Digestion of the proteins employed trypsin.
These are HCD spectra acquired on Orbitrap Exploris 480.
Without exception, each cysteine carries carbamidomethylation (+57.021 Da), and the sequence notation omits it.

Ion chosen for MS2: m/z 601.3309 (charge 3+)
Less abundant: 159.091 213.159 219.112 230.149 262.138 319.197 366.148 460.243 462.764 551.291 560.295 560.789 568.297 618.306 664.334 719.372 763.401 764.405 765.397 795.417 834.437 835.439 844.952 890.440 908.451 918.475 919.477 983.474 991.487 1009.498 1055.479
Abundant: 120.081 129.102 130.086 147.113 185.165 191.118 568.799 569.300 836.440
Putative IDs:
- IVTRKPNDIFNEIDK | 90%
Molecular formula: C80H132N22O25
Error: -1.4 ppm
Matched intensity: 35%
Backbone bonds with an ion: 6 of 14
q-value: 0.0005
Residues the ladder does not order: T3-D8, I9-F10, N11-I13
Marked peaks: 147.113 y1, 262.138 y2, 618.306 y5, 795.417 y13^2+, 844.952 y14^2+, 213.159 b2, 462.764 b8^2+, 129.102 y1-H2O, 130.086 y1-NH3, 836.440 y14-NH3^2+, 185.165 a2, 120.081 Imm-F